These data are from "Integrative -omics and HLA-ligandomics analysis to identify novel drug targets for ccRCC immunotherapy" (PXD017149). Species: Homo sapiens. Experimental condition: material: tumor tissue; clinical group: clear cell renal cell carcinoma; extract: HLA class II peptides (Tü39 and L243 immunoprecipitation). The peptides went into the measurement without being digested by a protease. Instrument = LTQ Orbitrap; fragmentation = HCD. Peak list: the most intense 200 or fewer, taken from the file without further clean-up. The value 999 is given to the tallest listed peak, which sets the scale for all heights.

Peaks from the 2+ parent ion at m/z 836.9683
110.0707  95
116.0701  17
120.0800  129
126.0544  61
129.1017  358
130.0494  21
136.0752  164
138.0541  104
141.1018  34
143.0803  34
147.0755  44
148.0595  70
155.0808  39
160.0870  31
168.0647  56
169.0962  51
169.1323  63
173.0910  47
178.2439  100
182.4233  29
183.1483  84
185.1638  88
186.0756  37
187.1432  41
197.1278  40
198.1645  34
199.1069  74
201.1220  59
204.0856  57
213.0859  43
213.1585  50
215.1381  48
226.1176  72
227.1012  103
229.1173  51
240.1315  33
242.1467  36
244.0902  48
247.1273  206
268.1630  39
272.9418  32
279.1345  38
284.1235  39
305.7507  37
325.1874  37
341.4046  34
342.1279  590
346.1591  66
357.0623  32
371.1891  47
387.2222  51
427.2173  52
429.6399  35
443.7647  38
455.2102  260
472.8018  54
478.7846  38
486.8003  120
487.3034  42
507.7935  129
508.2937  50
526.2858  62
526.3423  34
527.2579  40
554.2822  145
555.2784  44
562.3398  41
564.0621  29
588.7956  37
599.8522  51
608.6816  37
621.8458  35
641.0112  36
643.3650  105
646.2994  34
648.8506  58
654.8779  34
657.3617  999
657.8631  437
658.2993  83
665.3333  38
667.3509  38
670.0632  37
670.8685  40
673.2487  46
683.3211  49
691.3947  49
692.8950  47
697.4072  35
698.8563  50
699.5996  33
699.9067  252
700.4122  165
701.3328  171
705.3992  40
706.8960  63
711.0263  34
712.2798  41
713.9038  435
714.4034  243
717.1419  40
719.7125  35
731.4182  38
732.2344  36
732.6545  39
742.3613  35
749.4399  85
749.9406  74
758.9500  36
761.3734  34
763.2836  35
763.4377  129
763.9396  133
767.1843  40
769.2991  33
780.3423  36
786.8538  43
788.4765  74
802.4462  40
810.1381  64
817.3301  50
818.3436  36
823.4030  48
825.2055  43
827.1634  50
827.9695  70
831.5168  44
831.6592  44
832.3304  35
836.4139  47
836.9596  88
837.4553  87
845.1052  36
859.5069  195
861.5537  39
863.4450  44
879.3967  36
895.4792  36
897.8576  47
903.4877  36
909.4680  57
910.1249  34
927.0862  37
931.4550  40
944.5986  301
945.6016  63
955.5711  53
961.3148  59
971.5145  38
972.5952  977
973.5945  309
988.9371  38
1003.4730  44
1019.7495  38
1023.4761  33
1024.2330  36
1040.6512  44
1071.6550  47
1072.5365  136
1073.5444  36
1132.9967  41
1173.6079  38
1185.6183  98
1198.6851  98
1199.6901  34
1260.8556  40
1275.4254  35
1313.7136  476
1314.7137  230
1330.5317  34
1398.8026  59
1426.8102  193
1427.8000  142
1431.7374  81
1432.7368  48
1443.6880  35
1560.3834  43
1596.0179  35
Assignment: KIGARVYALPEDLVE [99%]
Elemental formula: C76H125N19O23 | Mass error: +1.5 ppm | Intensity explained: 54% | Cleavages seen: 9 of 14 | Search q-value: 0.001 | Observed mass: 1671.922 Da
Interpreted peaks: 148.0595 = y1 | 247.1273 = y2 | 701.3328 = y6 | 1431.7374 = y13 | 526.3423 = b5 | 788.4765 = b7 | 859.5069 = b8 | 972.5952 = b9 | 486.8003 = b9^2 | 1198.6851 = b11 | 599.8522 = b11^2 | 1313.7136 = b12 | 657.3617 = b12^2 | 1426.8102 = b13 | 713.9038 = b13^2 | 763.4377 = b14^2 | 130.0494 = y1-18 | 229.1173 = y2-18 | 683.3211 = y6-18 | 955.5711 = b9-17 | 648.8506 = b12-17^2 | 705.3992 = b13-17^2 | 831.5168 = a8 | 944.5986 = a9 | 1398.8026 = a13 | 827.9695 = precursor-18^2 | 836.9596 = precursor^2 | 185.1638 = int. LV-28 | 199.1069 = int. PE-28 | 213.1585 = int. LV | 227.1012 = int. PE | 242.1467 = int. IGA | 342.1279 = int. PED | 455.2102 = int. LPED | 554.2822 = int. PEDLV | 136.0752 = Y immonium | 487.3034 = b9^2 13C | 657.8631 = b12^2 13C | 714.4034 = b13^2 13C | 763.9396 = b14^2 13C | 837.4553 = precursor^2 13C | 945.6016 = a9 13C | 973.5945 = b9 13C | 1199.6901 = b11 13C | 1314.7137 = b12 13C | 1432.7368 = y13 13C